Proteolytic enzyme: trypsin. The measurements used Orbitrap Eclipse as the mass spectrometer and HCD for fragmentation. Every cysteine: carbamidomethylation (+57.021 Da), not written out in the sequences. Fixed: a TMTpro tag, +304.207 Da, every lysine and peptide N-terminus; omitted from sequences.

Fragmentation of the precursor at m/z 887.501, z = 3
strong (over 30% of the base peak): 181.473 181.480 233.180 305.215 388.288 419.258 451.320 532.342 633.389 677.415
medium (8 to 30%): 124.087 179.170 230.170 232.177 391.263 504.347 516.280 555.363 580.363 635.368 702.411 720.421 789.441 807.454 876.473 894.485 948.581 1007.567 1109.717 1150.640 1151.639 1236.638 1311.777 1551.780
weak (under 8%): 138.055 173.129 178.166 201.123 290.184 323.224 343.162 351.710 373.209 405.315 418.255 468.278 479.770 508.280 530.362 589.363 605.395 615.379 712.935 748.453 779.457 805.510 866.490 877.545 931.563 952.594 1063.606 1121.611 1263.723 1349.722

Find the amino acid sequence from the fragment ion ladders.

With a charge of 3+, the precursor at m/z 887.501 amounts to 2659.481 Da as a neutral molecule.

y ladder, read from the C-terminal end, beginning with water plus a proton (19.018):
y1 451.320: +432.302 = K(+304.21)
y2 580.363: +129.043 = E
y3 677.415: +97.052 = P
y4 1109.717: +432.302 = K(+304.21)
y6 1311.777: +202.060 = a gap, perhaps A + M, or D + S
Interval from the last y ion to the full peptide (MH+): 1348.71 = an open gap

The b series goes from the N-terminus, and its starting value is a proton (1.007):
b1 419.258: +418.251 = N with the terminal +304.21
b2 532.342: +113.084 = L/I
b3 633.389: +101.047 = T
b4 720.421: +87.032 = S
b5 807.454: +87.033 = S
b6 894.485: +87.031 = S
b7 1007.567: +113.082 = L/I
b8 1121.611: +114.044 = N
b9 1236.638: +115.027 = D
b10 1349.722: +113.084 = L/I
b12 1551.780: +202.058 = a gap, perhaps A + M, or D + S

That gives NLTSSSLNDL(202.058 Da)KPEK; these steps do not settle the rest. Read L as L or I.

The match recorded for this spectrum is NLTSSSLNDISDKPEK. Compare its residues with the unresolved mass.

202.058: SD, 202.059 by calculation
Its calculated mass is 2659.485 Da, and the precursor gives 2659.481.

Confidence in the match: high, 99%
Peak labels: int(SL-CO) = 173.129; int(SL) = 201.123; whole tag = 305.215; int(LND) = 343.162; a1 = 391.263; b1 = 419.258; y1 = 451.320; a2 = 504.347; int(KP) = 530.362; b2 = 532.342; y4++ = 555.363; y2 = 580.363; a3 = 605.395; b3-H2O = 615.379; b3 = 633.389; int(SDK) = 635.368; y3 = 677.415; b4-H2O = 702.411; y7++ = 712.935; b4 = 720.421; int(ISDK) = 748.453; a5 = 779.457; b5-H2O = 789.441; b5 = 807.454; a6 = 866.490; b6-H2O = 876.473; b6 = 894.485; b7 = 1007.567; y4 = 1109.717; b8 = 1121.611; b9 = 1236.638; y6 = 1311.777; b10 = 1349.722; b12 = 1551.780